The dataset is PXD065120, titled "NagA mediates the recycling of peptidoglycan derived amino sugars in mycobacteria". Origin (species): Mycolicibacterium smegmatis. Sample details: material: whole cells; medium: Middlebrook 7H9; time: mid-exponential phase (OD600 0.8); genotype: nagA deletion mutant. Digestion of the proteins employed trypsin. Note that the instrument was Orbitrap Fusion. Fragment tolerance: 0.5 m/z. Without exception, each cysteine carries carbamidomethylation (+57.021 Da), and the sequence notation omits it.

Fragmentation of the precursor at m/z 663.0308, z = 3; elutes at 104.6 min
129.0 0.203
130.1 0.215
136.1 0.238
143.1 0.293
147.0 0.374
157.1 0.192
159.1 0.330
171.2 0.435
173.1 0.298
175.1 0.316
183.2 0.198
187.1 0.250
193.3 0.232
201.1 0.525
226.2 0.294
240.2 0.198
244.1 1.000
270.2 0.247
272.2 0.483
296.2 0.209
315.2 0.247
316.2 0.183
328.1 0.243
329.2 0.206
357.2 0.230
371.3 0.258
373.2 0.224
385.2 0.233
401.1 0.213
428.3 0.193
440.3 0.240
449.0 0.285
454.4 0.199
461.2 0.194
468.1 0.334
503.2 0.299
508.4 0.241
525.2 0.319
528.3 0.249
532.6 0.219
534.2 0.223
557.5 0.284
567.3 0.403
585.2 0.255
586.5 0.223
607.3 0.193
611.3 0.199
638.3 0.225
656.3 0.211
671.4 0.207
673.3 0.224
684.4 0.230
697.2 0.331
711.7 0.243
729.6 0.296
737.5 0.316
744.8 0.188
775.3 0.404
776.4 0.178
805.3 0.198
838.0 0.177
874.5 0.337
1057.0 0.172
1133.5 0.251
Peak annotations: 147.0: y(1) +K, 244.1: y(2) +P, 315.2: y(3) +A, 775.3: y(7), 874.5: y(8) +V, 1133.5: y(11) +TGT, 567.3: y(11)^2, 157.1: b(2) +VG, 272.2: b(3) +D, 385.2: b(4) +I, 585.2: b(6) +TV, 684.4: b(7) +V, 557.5: b(12)^2, 130.1: y(1)-NH3, 226.2: y(2)-H2O, 468.1: b(5)-H2O, 129.0: a(2) or y(1)-H2O, 776.4: y(7) M+1
Proposed sequence: VGDITVVAVTGTVDMLTAPK, 0.99
Calculated monoisotopic mass: 1986.0707 Da | Error: -0.1 ppm | Protein match: Anti-sigma factor antagonist (MSMEG_6127, A0R5B0) | Location: 16-35 | Protein's organism: Mycolicibacterium smegmatis